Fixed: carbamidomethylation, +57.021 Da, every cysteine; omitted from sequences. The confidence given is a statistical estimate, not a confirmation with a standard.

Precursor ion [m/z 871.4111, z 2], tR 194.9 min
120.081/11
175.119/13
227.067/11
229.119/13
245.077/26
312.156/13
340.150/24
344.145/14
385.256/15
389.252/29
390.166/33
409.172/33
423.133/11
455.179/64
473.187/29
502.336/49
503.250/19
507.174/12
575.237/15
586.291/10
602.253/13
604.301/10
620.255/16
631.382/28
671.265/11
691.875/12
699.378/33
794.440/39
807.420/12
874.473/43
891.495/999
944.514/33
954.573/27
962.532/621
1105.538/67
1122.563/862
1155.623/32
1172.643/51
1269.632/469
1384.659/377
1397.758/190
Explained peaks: 120.081 [imm F]; 175.119 [y1+]; 227.067 [b2-H2O+]; 229.119 [internal-DL]; 245.077 [b2+]; 340.150 [b3-H2O+]; 344.145 [internal-DLD]; 389.252 [y3+]; 390.166 [internal-PYE]; 423.133 [internal-DFC]; 455.179 [b4-H2O+]; 473.187 [b4+]; 502.336 [y4+]; 503.250 [internal-PYEI]; 604.301 [internal-PYEIT]; 620.255 [b5+]; 631.382 [y5+]; 794.440 [y6+]; 874.473 [y7-NH3+]; 891.495 [y7+]; 944.514 [y8-H2O+]; 962.532 [y8+]; 1105.538 [y9-NH3+]; 1122.563 [y9+]; 1269.632 [y10+]; 1384.659 [y11+]
ID: EDLDFCAPYEITLR
Reliability: very high
Modified residues: only the fixed ones
Precursor error: +2.7 ppm
Share of listed intensity explained: 89%
Bond coverage: 11 of 13
Protein match: Arginine N-methyltransferase 1 (BN1205_070430, B9QLS1)
Residues the ladder does not order: E1-D2, T12-L13

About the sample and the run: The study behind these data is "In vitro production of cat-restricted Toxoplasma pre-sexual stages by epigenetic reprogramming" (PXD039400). Species listed for the study: Homo sapiens and Toxoplasma gondii RH. Sample conditions: strain: RH AP2XII-1 mAID / AP2XI-2 mAID; material: infected human foreskin fibroblast cells; genotype: AP2XII-1 and AP2XI-2 conditional double knockdown (auxin-inducible degron); treatment: indole-3-acetic acid (AP2 depletion); time: 48 h; medium: DMEM with 10% fetal bovine serum. enzyme=trypsin. Acquisition instrument: Q Exactive HF.